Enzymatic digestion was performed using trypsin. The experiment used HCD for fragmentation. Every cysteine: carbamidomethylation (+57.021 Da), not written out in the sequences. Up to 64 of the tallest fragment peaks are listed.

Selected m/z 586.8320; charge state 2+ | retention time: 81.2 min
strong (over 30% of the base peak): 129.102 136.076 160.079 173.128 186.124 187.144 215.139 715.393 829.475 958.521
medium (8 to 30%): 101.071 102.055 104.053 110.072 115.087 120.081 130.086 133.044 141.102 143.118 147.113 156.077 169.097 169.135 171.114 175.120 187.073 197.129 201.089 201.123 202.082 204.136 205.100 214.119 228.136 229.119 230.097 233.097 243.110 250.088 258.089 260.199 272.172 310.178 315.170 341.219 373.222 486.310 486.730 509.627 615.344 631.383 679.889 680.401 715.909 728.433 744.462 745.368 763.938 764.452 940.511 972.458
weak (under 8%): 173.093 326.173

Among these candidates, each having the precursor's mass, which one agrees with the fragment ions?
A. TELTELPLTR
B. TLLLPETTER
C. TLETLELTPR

The peptide is TLETLELTPR (C).

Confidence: confident
Fragment ions:
102.055: imm. E
175.120: y1
187.144: a2
197.129: b2-H2O
215.139: b2
272.172: y2
326.173: b3-H2O
373.222: y3
486.310: y4
615.344: y5
728.433: y6
829.475: y7
940.511: y8-H2O
958.521: y8